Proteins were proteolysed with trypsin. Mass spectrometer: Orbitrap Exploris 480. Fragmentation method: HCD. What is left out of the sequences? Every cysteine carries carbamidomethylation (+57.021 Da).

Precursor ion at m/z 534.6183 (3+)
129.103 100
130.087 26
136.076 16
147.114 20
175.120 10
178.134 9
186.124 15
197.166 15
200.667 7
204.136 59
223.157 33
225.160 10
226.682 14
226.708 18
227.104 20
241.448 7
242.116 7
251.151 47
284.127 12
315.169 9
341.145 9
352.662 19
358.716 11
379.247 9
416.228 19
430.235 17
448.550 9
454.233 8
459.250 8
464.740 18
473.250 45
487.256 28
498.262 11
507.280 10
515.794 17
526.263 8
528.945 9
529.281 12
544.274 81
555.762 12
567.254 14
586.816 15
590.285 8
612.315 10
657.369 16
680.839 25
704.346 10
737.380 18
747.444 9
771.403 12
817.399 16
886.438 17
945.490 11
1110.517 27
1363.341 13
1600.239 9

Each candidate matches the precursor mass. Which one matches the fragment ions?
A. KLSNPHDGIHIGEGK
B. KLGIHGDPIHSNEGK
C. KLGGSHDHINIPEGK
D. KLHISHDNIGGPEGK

Final answer: D, KLHISHDNIGGPEGK. Tally of matched b and y ions: 4 for A, 4 for B, 9 for C and 19 for D.

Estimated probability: 0.99
Interpreted peaks: 129.103 -> y1-H2O; 130.087 -> y1-NH3; 147.114 -> y1; 186.124 -> y2-H2O; 204.136 -> y2; 223.157 -> int LH-CO; 225.160 -> b2-NH3; 227.104 -> int PE; 251.151 -> int LH; 284.127 -> int GPE; 315.169 -> y3-H2O; 341.145 -> int GGPE; 358.716 -> b6++; 379.247 -> b3; 416.228 -> b7++; 430.235 -> y4; 464.740 -> b8-NH3++; 473.250 -> b8++; 487.256 -> y5; 526.263 -> y6-H2O; 528.945 -> prec-NH3+++; 529.281 -> prec-NH3+++ isotope; 544.274 -> y6; 555.762 -> y11++; 586.816 -> b11++; 612.315 -> y12++; 657.369 -> y7; 680.839 -> y13++; 737.380 -> y14++; 771.403 -> y8; 886.438 -> y9; 945.490 -> b8; 1110.517 -> y11